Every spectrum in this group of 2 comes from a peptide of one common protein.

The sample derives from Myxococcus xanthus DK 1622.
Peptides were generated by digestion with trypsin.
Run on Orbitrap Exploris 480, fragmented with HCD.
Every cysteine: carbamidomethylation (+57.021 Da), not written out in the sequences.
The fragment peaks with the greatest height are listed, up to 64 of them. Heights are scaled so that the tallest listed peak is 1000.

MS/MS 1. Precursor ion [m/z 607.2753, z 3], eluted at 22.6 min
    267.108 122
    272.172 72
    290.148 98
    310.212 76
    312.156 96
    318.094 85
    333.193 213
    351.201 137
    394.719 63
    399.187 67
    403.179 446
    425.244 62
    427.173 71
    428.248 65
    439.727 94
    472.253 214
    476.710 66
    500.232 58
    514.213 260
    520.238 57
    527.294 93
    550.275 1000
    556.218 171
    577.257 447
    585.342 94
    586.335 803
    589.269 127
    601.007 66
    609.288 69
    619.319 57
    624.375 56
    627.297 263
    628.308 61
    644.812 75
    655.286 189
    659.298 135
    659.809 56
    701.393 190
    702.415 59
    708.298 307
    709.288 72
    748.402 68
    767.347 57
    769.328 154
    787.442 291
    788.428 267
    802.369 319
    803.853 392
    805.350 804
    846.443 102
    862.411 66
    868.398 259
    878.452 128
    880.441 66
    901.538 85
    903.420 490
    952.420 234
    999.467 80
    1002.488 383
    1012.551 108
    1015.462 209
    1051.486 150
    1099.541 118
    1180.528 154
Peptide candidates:
1. NVSAMHEVFPMGTEDR (confidence 0.99)
Peak assignments:
y2	290.148
y7^2+	403.179
internal-SAMH	427.173
y8^2+	476.710
y4	520.238
y5	577.257
y11^2+	659.298
y6	708.298
b7	769.328
y14^2+	803.853
y7	805.350
b8	868.398
y8	952.420
b9	1015.462
y9	1051.486
y10	1180.528
Probable second peptide in the scan: LPVDSDPGVWK, 2+, precursor 606.82. Ions: b3 310.212, y2 333.193, y5 586.335, b6 627.297, b9 880.441, y8 903.420, y9 1002.488, y10 1099.541

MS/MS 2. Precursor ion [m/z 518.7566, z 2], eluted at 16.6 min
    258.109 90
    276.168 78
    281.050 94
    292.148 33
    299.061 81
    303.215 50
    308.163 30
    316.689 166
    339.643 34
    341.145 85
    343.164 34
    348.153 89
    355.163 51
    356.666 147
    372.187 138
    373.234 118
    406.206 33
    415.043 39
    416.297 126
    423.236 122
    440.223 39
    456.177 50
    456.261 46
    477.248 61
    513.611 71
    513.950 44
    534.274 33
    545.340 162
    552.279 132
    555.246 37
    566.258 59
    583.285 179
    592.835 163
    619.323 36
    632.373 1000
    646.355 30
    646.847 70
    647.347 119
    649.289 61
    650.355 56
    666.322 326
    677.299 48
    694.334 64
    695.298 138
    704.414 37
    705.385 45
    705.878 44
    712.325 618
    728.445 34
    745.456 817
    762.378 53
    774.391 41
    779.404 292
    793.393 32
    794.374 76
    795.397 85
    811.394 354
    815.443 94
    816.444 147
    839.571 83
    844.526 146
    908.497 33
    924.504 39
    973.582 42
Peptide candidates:
1. EQLNEFTR (confidence 0.99)
Peak assignments:
b2	258.109
y2	276.168
y3-NH3	406.206
y3	423.236
y4	552.279
y5-NH3	649.289
y5	666.322
y6-NH3	762.378
y6	779.404
Probable second peptide in the scan: KQDPNEVISEIKR, 3+, precursor 519.29. Ions: y2 303.215, b3 372.187, y3 416.297, y4 545.340, b5 583.285, y5 632.373, b6 712.325, y6 745.456, b7 811.394, y7 844.526

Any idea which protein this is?
Long-chain-fatty-acid--CoA ligase (MXAN_2536, Q1D9B8).

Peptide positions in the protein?
NVSAMHEVFPMGTEDR (197-212), EQLNEFTR (538-545).

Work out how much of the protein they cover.
A total of 24 of 604 residues (4%).